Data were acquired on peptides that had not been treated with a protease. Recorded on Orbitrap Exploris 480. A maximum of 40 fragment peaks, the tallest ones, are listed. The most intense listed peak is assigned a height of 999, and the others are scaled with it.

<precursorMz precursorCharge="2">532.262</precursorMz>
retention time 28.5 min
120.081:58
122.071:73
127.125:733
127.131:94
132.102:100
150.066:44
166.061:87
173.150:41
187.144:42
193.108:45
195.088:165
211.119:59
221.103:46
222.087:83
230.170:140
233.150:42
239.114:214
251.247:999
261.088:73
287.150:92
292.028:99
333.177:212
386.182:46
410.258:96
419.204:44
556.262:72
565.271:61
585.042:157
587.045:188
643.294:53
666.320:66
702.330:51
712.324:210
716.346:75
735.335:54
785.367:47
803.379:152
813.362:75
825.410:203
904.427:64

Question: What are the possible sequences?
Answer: THFRDSSTI
Estimated probability: 0.98
Alternatives: none

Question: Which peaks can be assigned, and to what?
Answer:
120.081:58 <imm. F>
122.071:73 <unknown>
127.125:733 <unknown>
127.131:94 <unknown>
132.102:100 <y1>
150.066:44 <unknown>
166.061:87 <unknown>
173.150:41 <unknown>
187.144:42 <unknown>
193.108:45 <unknown>
195.088:165 <unknown>
211.119:59 <a2>
221.103:46 <b2-H2O>
222.087:83 <unknown>
230.170:140 <unknown>
233.150:42 <y2>
239.114:214 <b2>
251.247:999 <unknown>
261.088:73 <unknown>
287.150:92 <unknown>
292.028:99 <unknown>
333.177:212 <unknown>
386.182:46 <b3>
410.258:96 <unknown>
419.204:44 <unknown>
556.262:72 <unknown>
565.271:61 <unknown>
585.042:157 <unknown>
587.045:188 <unknown>
643.294:53 <unknown>
666.320:66 <unknown>
702.330:51 <unknown>
712.324:210 <unknown>
716.346:75 <unknown>
735.335:54 <unknown>
785.367:47 <unknown>
803.379:152 <unknown>
813.362:75 <b7-H2O>
825.410:203 <y7>
904.427:64 <unknown>

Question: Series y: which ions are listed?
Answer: y1, y2 and y7.

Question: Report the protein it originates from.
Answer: Mucin-12 (MUC12, Q9UKN1), residues 565 to 573.